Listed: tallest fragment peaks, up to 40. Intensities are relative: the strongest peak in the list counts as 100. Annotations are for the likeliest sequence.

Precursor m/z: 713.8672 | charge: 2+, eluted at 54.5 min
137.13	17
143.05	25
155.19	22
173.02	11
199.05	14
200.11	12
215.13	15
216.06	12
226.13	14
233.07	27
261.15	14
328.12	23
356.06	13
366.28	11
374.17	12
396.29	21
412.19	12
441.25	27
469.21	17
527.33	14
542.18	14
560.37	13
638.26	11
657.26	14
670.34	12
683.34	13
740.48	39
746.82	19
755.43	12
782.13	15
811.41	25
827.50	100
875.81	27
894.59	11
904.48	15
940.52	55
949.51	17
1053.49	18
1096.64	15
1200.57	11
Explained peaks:
y1: 155.19
y4: 396.29
y7: 683.34
y8: 740.48
y9: 827.50
y10: 940.52
y11: 1053.49
y11 2+: 527.33
y12: 1200.57
b3: 374.17
y1-H2O: 137.13
b4-H2O: 469.21
b6-NH3: 670.34
a2: 199.05
Putative peptide: EPFLLSGGDDGALK[Label:13C(6)15N(2)]
Chance of being right: 99%
Not ruled out: -
Formula: C57[13C]6H99N13[15N]2O22
Calculated monoisotopic mass: 1425.7231 Da
Mass error: -2.3 ppm
Share of listed intensity explained: 46%
Bonds covered: 8 of 13
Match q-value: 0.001
Protein match: Glutamate-rich WD repeat-containing protein 1 (GRWD1, Q9BQ67)
Species: Homo sapiens
Neutral mass: 1425.720 Da

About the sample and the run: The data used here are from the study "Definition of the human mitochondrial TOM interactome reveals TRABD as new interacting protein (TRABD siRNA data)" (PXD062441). Sample: Homo sapiens. The sample was digested using trypsin. Acquisition details: instrument Orbitrap Ascend, fragmentation HCD. Fragment tolerance: 0.5 m/z.